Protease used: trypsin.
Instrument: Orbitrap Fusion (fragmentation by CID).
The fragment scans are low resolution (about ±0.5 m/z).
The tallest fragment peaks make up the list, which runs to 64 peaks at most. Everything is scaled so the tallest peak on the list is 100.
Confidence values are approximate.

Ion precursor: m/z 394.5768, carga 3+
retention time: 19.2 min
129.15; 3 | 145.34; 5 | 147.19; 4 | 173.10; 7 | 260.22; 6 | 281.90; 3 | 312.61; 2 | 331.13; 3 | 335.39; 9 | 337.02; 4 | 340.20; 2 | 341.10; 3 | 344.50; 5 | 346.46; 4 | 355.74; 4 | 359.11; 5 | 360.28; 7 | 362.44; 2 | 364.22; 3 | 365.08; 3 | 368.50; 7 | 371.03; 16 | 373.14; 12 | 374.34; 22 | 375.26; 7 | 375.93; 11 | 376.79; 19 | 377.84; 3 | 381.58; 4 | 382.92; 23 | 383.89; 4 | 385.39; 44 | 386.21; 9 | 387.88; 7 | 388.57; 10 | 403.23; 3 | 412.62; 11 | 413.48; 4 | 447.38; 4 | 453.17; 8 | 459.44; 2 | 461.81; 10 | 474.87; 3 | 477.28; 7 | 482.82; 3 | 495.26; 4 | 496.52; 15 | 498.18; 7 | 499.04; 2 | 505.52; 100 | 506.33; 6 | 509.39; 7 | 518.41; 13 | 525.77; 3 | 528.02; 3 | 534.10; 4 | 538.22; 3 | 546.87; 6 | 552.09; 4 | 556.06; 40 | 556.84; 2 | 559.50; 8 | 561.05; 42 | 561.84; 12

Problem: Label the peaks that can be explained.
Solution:
147.19  y(1)
260.22  y(2)
559.50  y(5)
505.52  y(9)^2
556.06  y(10)^2
371.03  y(10)^3
173.10  b(2)
495.26  b(5)
461.81  b(9)^2
518.41  b(10)^2
335.39  y(6)-H2O^2
496.52  y(9)-H2O^2
412.62  b(8)^2 or y(7)^2
388.57  parent-H2O^3

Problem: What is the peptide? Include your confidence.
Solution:
1. ATGKHQSIVIK | very strong

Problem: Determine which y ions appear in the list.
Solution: y1, y2, y5, y9 and y10.

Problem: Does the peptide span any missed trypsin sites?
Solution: 1, namely after K4.

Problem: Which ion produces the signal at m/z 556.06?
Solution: Peak m/z 556.06 -> y(10)^2: the last 10 residues (TGKHQSIVIK), charge 2+.

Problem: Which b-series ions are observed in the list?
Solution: b2, b5, b9 and b10.